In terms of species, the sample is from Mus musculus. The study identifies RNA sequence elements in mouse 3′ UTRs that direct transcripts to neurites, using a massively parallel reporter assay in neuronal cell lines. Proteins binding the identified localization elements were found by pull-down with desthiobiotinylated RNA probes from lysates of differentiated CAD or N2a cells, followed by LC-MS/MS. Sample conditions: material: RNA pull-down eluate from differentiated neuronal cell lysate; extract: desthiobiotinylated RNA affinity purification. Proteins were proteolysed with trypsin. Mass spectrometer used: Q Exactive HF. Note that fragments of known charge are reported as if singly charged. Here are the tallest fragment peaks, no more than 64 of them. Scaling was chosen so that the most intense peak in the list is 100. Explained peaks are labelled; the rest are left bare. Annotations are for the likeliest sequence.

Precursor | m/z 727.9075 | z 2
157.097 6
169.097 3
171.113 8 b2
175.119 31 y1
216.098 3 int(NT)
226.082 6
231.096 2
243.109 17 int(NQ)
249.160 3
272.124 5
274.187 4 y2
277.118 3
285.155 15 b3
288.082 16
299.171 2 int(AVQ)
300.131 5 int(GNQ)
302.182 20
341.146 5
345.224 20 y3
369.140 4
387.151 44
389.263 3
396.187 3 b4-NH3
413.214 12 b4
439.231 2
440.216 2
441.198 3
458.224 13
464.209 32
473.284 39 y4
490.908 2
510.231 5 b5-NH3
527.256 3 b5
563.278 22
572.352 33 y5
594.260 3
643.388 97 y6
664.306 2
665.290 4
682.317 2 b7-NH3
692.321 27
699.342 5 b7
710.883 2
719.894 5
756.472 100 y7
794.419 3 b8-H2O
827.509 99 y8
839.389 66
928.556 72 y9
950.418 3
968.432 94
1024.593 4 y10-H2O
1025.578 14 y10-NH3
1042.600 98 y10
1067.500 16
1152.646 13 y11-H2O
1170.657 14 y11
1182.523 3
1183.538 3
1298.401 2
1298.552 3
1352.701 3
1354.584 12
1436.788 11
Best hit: LGNQNTALAVQAVR (near certain, 99%)
Chemical formula: C61H107N21O20
Precursor error: +0.2 ppm
Stretches of unproven order: L1-G2